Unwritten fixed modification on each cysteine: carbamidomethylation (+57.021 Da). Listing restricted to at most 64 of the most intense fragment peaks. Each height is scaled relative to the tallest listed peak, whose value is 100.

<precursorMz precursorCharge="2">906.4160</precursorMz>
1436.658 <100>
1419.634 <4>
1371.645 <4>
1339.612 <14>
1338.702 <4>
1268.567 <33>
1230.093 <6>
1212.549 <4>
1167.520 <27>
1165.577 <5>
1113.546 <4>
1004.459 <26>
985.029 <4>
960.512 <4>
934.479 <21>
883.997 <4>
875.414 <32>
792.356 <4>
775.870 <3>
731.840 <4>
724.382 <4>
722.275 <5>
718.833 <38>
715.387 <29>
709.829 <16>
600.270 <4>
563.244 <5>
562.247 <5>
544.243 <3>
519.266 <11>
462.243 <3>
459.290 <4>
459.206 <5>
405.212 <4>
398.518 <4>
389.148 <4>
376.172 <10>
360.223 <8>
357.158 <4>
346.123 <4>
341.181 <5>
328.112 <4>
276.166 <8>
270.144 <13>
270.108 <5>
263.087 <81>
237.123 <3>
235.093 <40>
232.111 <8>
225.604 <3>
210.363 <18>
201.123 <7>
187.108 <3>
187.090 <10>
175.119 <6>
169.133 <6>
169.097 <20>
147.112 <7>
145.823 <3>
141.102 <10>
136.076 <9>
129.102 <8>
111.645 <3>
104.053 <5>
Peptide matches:
- MMIPATYECPVGWTR, confident, 99%
Modified residues: only the fixed ones | Precursor mass error: -1.7 ppm | Backbone bonds with an ion: 12 of 14 | Order not shown by the fragments: P10-V11
Matched peaks:
1436.658 <100> y12
1419.634 <4> y12-NH3
1371.645 <4> unknown
1339.612 <14> y11
1338.702 <4> unknown
1268.567 <33> y10
1230.093 <6> unknown
1212.549 <4> unknown
1167.520 <27> y9
1165.577 <5> unknown
1113.546 <4> unknown
1004.459 <26> y8
985.029 <4> unknown
960.512 <4> unknown
934.479 <21> unknown
883.997 <4> unknown
875.414 <32> y7
792.356 <4> unknown
775.870 <3> unknown
731.840 <4> unknown
724.382 <4> unknown
722.275 <5> internal PATYEC
718.833 <38> y12++
715.387 <29> y6
709.829 <16> y12-H2O++
600.270 <4> unknown
563.244 <5> unknown
562.247 <5> internal PATYE
544.243 <3> unknown
519.266 <11> y4
462.243 <3> y3
459.290 <4> unknown
459.206 <5> unknown
405.212 <4> unknown
398.518 <4> unknown
389.148 <4> unknown
376.172 <10> b3
360.223 <8> unknown
357.158 <4> internal CPV
346.123 <4> unknown
341.181 <5> unknown
328.112 <4> unknown
276.166 <8> y2
270.144 <13> internal PAT
270.108 <5> unknown
263.087 <81> b2
237.123 <3> unknown
235.093 <40> a2
232.111 <8> unknown
225.604 <3> unknown
210.363 <18> unknown
201.123 <7> unknown
187.108 <3> unknown
187.090 <10> unknown
175.119 <6> y1
169.133 <6> unknown
169.097 <20> internal PA
147.112 <7> unknown
145.823 <3> unknown
141.102 <10> internal PA-CO
136.076 <9> immonium Y
129.102 <8> unknown
111.645 <3> unknown
104.053 <5> immonium M

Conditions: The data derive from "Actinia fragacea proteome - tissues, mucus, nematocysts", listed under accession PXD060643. Origin (species): Actinia fragacea. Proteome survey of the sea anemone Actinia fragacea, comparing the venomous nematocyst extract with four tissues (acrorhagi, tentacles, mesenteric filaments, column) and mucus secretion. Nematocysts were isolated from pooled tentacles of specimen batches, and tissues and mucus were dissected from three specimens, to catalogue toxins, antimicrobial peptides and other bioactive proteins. For digestion, trypsin was used. Data were collected on Q Exactive HF.